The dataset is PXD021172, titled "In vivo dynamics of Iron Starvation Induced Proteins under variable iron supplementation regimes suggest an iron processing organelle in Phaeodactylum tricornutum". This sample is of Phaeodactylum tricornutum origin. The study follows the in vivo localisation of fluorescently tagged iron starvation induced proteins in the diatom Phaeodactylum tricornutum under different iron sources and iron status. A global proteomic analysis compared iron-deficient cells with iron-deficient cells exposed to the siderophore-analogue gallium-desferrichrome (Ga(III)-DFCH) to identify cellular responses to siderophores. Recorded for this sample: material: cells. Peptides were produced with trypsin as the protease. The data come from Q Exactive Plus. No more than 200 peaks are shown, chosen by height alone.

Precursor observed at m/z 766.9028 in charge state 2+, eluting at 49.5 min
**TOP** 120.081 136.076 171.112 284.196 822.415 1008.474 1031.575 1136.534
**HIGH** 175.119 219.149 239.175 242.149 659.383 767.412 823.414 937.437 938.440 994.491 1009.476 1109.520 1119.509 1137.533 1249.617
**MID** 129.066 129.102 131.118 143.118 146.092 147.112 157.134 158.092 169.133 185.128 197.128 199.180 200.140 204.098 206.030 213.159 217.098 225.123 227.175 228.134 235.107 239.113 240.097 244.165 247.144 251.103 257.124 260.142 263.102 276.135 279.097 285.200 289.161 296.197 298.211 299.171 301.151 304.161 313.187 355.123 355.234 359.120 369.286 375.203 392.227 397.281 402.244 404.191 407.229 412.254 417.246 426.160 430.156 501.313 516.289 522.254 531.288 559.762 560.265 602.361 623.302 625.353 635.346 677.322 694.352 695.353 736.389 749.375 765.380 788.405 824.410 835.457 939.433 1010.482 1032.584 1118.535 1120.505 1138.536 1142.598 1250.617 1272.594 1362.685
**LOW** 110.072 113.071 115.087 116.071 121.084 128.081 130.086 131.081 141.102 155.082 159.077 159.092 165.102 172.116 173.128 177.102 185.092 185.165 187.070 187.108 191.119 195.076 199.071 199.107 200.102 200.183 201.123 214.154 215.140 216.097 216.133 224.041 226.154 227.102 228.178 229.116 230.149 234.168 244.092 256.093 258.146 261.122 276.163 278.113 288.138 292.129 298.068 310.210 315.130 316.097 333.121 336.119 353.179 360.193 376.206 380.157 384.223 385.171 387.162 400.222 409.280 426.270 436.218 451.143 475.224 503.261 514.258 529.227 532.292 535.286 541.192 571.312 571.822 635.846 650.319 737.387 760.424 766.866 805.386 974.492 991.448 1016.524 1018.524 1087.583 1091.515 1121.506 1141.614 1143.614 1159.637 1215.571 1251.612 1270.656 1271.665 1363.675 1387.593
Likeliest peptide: VALLQADGAYNLER
Posterior probability: 90%
PTMs: none; Intensity explained: 54%; Cleavages seen: 11 of 13; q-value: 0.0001; Protein match: Uncharacterized protein (PTTT1_LOCUS46098, A0A8J9XBM4); Residues: 34-47; Organism: Phaeodactylum tricornutum; Neutral mass: 1531.791 Da
Annotated peaks: 129.07 (GA internal), 136.08 (Y immonium), 143.12 (a2), 157.13 (AL-CO internal), 158.09 (y1-NH3), 159.08 (AD-CO internal), 171.11 (b2), 172.12 (b2 M+1), 175.12 (y1), 185.13 (AL internal), 187.07 (AD internal), 199.18 (LL-CO internal), 200.10 (QA internal), 200.14 (NL-CO internal), 200.18 (LL-CO internal M+1), 214.15 (LQ-CO internal), 227.18 (LL internal), 228.13 (NL internal), 228.18 (LL internal M+1), 235.11 (AY internal), 242.15 (LQ internal), 244.09 (ADG internal), 278.11 (YN internal), 284.20 (b3), 285.20 (b3 M+1), 292.13 (GAY internal), 298.21 (ALL internal), 304.16 (y2), 313.19 (LQA internal), 315.13 (QAD internal), 355.23 (LLQ internal), 369.29 (a4), 397.28 (b4), 400.22 (y3-NH3), 417.25 (y3), 426.27 (ALLQ internal), 514.26 (y4-NH3), 531.29 (y4), 532.29 (y4 M+1), 559.76 (y10-H2O++), 560.27 (y10-H2O++ M+1), 677.32 (y5-NH3), 694.35 (y5), 695.35 (y5 M+1), 805.39 (y7-NH3), 822.42 (y7), 823.41 (y7 M+1), 824.41 (y7 M+2), 937.44 (y8), 938.44 (y8 M+1), 991.45 (y9-NH3), 1008.47 (y9), 1009.48 (y9 M+1), 1010.48 (y9 M+2), 1119.51 (y10-NH3), 1120.51 (y10-NH3 M+1), 1121.51 (y10-NH3 M+2), 1136.53 (y10), 1137.53 (y10 M+1), 1138.54 (y10 M+2), 1249.62 (y11), 1250.62 (y11 M+1), 1251.61 (y11 M+2)